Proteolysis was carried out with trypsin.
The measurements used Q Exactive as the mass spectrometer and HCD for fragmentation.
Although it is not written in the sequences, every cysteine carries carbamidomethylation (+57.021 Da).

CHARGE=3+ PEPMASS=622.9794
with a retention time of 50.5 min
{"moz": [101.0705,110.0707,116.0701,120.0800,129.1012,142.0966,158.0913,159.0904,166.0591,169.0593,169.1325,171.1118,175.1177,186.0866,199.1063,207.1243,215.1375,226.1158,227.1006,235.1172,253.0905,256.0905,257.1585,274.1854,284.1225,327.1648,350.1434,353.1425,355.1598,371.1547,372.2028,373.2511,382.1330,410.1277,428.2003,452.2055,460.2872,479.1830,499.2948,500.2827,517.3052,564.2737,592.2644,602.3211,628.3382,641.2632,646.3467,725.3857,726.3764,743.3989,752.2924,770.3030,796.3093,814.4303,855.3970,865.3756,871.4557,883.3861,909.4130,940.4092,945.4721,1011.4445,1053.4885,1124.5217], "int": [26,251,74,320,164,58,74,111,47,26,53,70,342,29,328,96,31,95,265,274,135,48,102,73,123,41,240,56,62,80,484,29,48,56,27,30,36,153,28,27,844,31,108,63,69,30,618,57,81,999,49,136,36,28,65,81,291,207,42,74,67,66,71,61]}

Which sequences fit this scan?
* GSFPHDELIGAPEGSVVR - 99%

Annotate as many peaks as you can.
immonium H 110.07, immonium F 120.08, y1-NH3 158.09, internal-IG 171.11, y1 175.12, internal-PE-CO 199.11, internal-PH-CO 207.12, internal-GAP 226.12, internal-PE 227.10, internal-PH 235.12, internal-HD 253.09, y2-NH3 257.16, y2 274.19, internal-PEG 284.12, internal-PHD 350.14, internal-GAPE 355.16, internal-PEGS 371.15, y7²⁺ 372.20, y3 373.25, internal-HDE 382.13, y4 460.29, internal-PHDE 479.18, y5-H2O 499.29, y5-NH3 500.28, y5 517.31, internal-PHDEL 592.26, y6-H2O 628.34, b6 641.26, y6 646.35, y7-H2O 725.39, y7-NH3 726.38, y7 743.40, b7-H2O 752.29, b7 770.30, y8 814.43, a8 855.40, b8-H2O 865.38, y9 871.46, b8 883.39, b10 1053.49, b11 1124.52

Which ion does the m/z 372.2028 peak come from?
The ion y7²⁺ gives the peak at m/z 372.2028; it corresponds to the last 7 residues (PEGSVVR), charge 2+.

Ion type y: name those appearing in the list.
y1, y2, y3, y4, y5, y6, y7, y8 and y9.

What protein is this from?
tRNA (adenine(58)-N(1))-methyltransferase TrmI (SCO1651, Q9RJ57), residues 45 to 62.